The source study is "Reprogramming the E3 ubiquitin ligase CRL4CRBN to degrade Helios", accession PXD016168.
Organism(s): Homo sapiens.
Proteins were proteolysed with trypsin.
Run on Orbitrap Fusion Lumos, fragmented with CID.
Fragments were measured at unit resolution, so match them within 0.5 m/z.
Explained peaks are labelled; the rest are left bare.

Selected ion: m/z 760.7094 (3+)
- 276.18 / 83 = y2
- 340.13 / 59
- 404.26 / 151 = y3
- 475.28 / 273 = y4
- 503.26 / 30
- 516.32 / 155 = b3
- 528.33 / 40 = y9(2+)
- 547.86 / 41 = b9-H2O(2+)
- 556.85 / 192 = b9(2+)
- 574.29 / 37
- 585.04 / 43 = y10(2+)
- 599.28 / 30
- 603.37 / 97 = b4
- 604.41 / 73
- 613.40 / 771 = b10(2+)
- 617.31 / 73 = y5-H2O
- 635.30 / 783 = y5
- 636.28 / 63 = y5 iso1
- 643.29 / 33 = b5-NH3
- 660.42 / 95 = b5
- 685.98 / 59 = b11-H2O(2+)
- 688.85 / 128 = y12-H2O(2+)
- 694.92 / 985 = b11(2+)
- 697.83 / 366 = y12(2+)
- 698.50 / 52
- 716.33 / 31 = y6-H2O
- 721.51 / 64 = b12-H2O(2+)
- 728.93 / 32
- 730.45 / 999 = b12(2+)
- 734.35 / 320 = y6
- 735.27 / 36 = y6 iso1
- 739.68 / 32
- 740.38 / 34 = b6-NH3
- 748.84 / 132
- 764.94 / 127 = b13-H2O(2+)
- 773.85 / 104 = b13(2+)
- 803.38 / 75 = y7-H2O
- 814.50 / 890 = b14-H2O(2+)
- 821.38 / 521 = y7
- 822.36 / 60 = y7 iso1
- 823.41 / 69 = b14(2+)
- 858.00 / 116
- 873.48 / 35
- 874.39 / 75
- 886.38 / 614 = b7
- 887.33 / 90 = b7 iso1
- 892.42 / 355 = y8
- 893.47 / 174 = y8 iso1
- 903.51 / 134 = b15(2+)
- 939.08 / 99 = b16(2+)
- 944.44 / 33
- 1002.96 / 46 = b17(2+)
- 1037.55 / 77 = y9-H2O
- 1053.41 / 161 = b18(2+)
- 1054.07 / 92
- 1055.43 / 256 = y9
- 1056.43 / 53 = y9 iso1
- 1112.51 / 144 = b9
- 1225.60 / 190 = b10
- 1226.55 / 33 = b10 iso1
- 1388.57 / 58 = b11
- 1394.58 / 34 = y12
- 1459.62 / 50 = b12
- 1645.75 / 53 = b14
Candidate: (tmt)-SQASGPEPELYASVC(cam)AQTR [almost certain]
Modifications: a TMT 6/10/11-plex tag on the N-terminus and carbamidomethylation on C15
Mass error: +0.4 ppm
Share of listed intensity explained: 93%
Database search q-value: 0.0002
Source protein: Signaling threshold-regulating transmembrane adapter 1 (SIT1, Q9Y3P8)